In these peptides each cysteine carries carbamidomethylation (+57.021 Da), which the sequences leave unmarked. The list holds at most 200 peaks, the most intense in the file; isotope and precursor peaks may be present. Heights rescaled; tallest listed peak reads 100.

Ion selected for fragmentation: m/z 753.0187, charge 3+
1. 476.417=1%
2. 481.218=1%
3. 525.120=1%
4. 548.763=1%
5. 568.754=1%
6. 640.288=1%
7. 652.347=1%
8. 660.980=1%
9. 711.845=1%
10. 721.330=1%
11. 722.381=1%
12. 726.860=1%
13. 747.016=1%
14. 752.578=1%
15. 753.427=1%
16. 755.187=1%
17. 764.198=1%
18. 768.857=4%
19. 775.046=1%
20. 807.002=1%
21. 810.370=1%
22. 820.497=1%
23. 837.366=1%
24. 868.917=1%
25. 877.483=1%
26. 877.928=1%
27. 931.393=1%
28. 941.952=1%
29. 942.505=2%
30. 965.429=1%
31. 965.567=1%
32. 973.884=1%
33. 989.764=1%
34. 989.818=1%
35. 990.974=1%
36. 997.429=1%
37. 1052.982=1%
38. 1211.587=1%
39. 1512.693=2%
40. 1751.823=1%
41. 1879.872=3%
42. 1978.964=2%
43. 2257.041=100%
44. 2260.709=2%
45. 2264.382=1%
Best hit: YDVEK(hib)DEPVRDANGYCIK
How sure: outside chance
Runners-up: none close
Observed mass: 2256.034 Da
Fragment ions: 548.763 y9^2 | 721.330 b5 | 747.016 precursor-H2O^3 | 768.857 y13^2 | 965.429 b7 | 1879.872 y15 | 1978.964 y16 | 2257.041 precursor

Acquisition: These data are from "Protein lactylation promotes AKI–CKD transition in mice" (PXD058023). Sampled organism(s): Mus musculus. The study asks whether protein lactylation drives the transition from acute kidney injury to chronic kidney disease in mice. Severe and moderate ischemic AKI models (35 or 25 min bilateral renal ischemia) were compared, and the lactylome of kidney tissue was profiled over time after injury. Sample details: material: kidney. Peptides were generated by digestion with trypsin. What were the spectra measured on? timsTOF Pro. Note that fragments of known charge are reported as if singly charged.